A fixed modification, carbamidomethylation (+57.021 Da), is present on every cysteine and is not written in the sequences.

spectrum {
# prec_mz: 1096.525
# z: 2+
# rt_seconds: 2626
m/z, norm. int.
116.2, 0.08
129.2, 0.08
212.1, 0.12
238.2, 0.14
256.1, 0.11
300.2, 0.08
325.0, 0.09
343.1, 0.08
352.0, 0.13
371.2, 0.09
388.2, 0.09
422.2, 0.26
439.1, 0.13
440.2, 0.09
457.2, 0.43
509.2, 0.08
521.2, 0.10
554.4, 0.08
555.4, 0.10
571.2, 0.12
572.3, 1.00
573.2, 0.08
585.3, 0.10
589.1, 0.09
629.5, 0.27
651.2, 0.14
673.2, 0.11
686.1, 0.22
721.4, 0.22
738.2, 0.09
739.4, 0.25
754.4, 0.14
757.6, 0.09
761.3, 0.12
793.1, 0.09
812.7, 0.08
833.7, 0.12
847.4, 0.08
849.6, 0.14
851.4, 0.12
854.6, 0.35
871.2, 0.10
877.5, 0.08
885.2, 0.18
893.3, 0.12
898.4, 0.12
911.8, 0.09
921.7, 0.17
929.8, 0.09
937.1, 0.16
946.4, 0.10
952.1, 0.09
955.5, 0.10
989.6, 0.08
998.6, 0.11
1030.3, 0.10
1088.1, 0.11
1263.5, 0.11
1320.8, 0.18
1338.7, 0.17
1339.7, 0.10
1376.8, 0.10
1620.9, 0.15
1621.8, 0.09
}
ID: MLPHSLGGQSQTTPANPSASNP - 90%
PTMs: none | Elemental formula: C91H146N28O33S | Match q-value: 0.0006 | Observed mass: 2191.035 Da | Order not fixed by the main ion series: M1-Q9, S10-T12, A15-N16, P17-S18, A19-N21
Identified fragments:
y(1) 116.2
y(4) 388.2
y(6) 572.3
y(8) 757.6
y(9) 854.6
y(10) 955.5
b(9) 921.7
b(13) 1338.7
b(16) 1620.9
y(2)-H2O 212.1
y(3)-NH3 300.2
y(4)-NH3 371.2
y(5)-H2O 457.2
y(6)-H2O 554.4
y(6)-NH3 555.4
y(8)-H2O 739.4
b(13)-H2O 1320.8
y(6) 13C 573.2
b(13) 13C 1339.7
b(16) 13C 1621.8

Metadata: Origin (species): Methylorubrum extorquens PA1. Recorded for this sample: strain: PA1; material: bacterial cells. Enzymatic digestion was performed using trypsin. For these measurements the instrument was Orbitrap Fusion and fragmentation was done by HCD. The fragment scans are low resolution (about ±0.5 m/z).